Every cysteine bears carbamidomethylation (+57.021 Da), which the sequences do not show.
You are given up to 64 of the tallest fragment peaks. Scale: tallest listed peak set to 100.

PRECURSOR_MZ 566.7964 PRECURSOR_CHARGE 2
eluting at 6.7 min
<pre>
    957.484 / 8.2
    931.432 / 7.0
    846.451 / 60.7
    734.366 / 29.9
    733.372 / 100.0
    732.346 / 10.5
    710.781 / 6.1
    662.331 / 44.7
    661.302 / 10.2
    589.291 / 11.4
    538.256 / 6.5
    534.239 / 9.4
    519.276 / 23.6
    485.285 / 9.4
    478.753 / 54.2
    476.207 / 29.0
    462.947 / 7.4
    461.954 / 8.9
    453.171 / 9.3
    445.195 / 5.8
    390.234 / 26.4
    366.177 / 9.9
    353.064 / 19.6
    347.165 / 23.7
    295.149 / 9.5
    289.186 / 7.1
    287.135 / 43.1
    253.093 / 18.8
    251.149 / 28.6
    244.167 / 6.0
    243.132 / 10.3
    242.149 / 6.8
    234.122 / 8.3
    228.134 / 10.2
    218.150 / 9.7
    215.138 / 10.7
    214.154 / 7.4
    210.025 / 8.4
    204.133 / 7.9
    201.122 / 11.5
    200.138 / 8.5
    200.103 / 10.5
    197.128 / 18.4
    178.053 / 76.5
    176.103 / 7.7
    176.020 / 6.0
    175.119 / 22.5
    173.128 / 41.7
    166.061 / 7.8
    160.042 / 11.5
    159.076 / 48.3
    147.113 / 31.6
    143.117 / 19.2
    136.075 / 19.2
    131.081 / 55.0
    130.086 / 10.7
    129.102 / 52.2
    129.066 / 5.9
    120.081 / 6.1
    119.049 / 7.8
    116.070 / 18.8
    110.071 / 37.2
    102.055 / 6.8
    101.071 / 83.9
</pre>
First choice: SAQLAE(+14.02)ETAAK
Probability correct: 0.85
Runners-up: other [0.15]
Monoisotopic mass: 1131.5772 Da
Precursor mass error: +1.0 ppm
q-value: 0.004
Protein: Myosin-2 heavy chain (mhcA, P08799)
Location: 1212-1222
Neutral mass: 1131.578 Da
Fragment matches: 733.372 (y7) | 101.071 (Q immonium) | 846.451 (y8) | 131.081 (a2) | 478.753 (y9-H2O++) | 129.102 (y1-H2O) | 159.076 (b2) | 662.331 (y6) | 287.135 (b3) | 147.113 (y1) | 390.234 (y4) | 519.276 (y5) | 201.122 (y2-NH3) | 130.086 (y1-NH3) | 218.150 (y2) | 200.138 (y2-H2O) | 957.484 (y9-NH3) | 289.186 (y3) | 102.055 (E immonium) | 445.195 (int. AE(+14.02)ET)

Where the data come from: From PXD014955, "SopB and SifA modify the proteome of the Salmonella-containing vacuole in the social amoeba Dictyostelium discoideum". Organisms in this study: Dictyostelium discoideum and Salmonella enterica subsp. enterica serovar Typhimurium str. 14028S. Conditions of this sample: fraction: gel slice 3. Cleavage enzyme: trypsin. Instrument and fragmentation method: Q Exactive, HCD.